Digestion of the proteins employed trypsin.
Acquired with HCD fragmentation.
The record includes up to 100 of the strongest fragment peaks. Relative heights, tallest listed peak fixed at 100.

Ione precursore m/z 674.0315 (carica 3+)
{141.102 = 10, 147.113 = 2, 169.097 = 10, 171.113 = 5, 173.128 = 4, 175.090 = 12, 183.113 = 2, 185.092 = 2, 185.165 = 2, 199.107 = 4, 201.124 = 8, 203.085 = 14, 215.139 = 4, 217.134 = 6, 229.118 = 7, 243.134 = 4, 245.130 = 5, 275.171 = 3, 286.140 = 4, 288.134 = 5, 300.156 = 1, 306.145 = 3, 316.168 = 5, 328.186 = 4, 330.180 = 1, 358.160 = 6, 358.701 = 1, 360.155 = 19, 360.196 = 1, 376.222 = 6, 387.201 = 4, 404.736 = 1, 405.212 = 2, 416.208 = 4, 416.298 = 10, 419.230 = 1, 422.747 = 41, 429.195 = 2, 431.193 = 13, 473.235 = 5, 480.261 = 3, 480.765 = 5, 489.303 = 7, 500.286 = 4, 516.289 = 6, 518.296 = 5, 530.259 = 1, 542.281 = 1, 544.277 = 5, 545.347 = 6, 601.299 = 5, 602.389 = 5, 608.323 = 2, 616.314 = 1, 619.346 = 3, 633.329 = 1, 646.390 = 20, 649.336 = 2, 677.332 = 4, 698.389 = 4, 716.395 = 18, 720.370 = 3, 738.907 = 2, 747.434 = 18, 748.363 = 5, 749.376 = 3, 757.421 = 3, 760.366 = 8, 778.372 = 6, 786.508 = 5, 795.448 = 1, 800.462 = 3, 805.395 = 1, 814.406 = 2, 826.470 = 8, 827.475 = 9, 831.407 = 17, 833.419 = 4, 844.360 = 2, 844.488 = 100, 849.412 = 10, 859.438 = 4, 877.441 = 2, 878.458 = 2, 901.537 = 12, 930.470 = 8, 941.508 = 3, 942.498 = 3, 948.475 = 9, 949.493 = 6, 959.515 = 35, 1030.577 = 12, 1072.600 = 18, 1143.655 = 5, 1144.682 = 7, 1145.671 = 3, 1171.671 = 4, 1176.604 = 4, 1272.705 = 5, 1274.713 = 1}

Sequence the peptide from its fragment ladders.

Precursor at m/z 674.0315 and 3+, hence neutral mass 2019.073 Da.

y series read C-terminus first; origin at water plus a proton (19.018):
y1 147.113: +128.095 = K
y3 416.298: +269.185 = maybe L/I + R; order not shown
y5 646.390: +230.092 = maybe E + T, or M + V; order not shown
y6 747.434: +101.044 = T
y7 844.488: +97.054 = P
y8 959.515: +115.027 = D
y9 1072.600: +113.085 = L/I
y10 1171.671: +99.071 = V
y11 1272.705: +101.034 = T
Step from the final y ion to the whole peptide (MH+): 747.37 = an unresolved gap

b-ion series, N-terminus onward, starting at 1.007 (a proton):
b2 169.097: +168.090 = maybe A + P; order not shown
b3 316.168: +147.071 = F
b4 431.193: +115.025 = D
b5 544.277: +113.084 = L/I
b6 601.299: +57.022 = G
b7 748.363: +147.064 = F
b8 849.412: +101.049 = T
b9 948.475: +99.063 = V
b11 1176.604: +228.129 = maybe D + L/I, or E + V; order not shown

So far the sequence reads (168.090 Da)FDLGFTVLDPT(230.092 Da)(269.185 Da)K, with masses in place of the unread parts. Read L as L or I.

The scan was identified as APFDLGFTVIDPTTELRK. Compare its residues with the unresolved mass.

AP accounts for the 168.090 gap (calc. 168.090).
TE accounts for the 230.092 gap (calc. 230.090).
LR accounts for the 269.185 gap (calc. 269.185).
The whole peptide comes to 2019.068 Da, against 2019.073 measured.

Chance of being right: 98%
Fragment annotation: 147.113: y_1; 416.298: y_3; 646.390: y_5; 747.434: y_6; 844.488: y_7; 422.747: y_7(2+); 959.515: y_8; 480.261: y_8(2+); 1072.600: y_9; 1171.671: y_10; 1272.705: y_11; 738.907: y_13(2+); 795.448: y_14(2+); 169.097: b_2; 316.168: b_3; 431.193: b_4; 544.277: b_5; 601.299: b_6; 748.363: b_7; 849.412: b_8; 948.475: b_9; 1176.604: b_11; 826.470: y_7-H2O; 941.508: y_8-H2O; 831.407: b_8-H2O; 930.470: b_9-H2O; 141.102: a_2; 720.370: a_7; 171.113: int LG; 173.128: int TV-CO; 183.113: int TV-H2O; 199.107: int PT; 201.124: int TV; 215.139: int EL-CO; 217.134: int PF-CO; 229.118: int DL; 243.134: int EL; 245.130: int PF; 286.140: int DLG; 288.134: int GFT-H2O; 300.156: int PTT; 306.145: int GFT; 328.186: int VID; 360.155: int PFD; 405.212: int GFTV; 419.230: int LGFT; 429.195: int PTTE; 500.286: int TELR; 530.259: int PFDLG; 542.281: int PTTEL; 677.332: int PFDLGF; 827.475: y_7-H2O iso1
Further peaks fit a co-eluting peptide: AMLEDIAILTGAK [z=2] - 203.085: b_2; 275.171: y_3; 376.222: y_4; 489.303: y_5; 602.389: y_6; 786.508: y_8; 901.537: y_9; 1030.577: y_10; 1143.655: y_11